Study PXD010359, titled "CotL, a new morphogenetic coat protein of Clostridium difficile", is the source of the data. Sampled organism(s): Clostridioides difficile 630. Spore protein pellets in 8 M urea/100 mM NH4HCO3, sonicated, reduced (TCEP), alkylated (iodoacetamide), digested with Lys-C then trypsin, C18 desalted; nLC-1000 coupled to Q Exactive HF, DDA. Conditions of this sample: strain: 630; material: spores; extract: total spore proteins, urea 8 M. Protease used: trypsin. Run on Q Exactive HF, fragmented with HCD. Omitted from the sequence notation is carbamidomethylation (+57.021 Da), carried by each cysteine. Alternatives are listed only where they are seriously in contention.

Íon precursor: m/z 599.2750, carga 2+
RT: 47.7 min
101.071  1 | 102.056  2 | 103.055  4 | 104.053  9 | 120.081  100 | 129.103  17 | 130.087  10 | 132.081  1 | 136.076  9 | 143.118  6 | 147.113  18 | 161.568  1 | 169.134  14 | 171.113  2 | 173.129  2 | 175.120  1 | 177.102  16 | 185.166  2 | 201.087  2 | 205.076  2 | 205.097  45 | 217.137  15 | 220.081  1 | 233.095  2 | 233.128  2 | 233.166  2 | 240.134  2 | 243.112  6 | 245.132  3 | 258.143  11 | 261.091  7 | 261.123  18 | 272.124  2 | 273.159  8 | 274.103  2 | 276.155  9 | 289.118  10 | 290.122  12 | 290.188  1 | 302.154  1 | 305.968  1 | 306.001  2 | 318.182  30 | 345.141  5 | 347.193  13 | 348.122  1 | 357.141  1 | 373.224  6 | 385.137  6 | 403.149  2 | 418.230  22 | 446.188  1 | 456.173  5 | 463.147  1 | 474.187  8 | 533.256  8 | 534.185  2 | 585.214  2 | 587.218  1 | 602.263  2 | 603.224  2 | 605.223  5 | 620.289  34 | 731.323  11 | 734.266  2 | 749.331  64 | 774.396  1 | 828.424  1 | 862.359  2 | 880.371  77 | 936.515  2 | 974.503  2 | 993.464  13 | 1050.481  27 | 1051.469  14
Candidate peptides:
  FGLMESDAAEK | almost certain, 99%
Mods: none
Calculated mass: 1196.5383 Da
Precursor error: -2.4 ppm
Share of listed intensity explained: 78%
Backbone bonds with an ion: 10 of 10
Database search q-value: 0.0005
Protein match: Carbon monoxide dehydrogenase (cooS1, Q189R4)
Species: Clostridioides difficile
Marked peaks: Imm-E 102.056; Imm-M 104.053; Imm-F 120.081; y1-H2O 129.103; y1-NH3 130.087; int GL-CO 143.118; y1 147.113; int GL 171.113; a2 177.102; int AE 201.087; b2 205.097; int LM-CO 217.137; int ME-CO 233.095; int LM 245.132; y2-H2O 258.143; int ME 261.091; int AAE 272.124; int SDA 274.103; y2 276.155; a3 290.188; int GLM 302.154; b3 318.182; int SDAA 345.141; y3 347.193; int MES 348.122; int ESDA 403.149; y4 418.230; int MESD 463.147; y5 533.256; y6 620.289; y7-H2O 731.323; y7 749.331; y8-H2O 862.359; y8 880.371; y9 993.464; y10 1050.481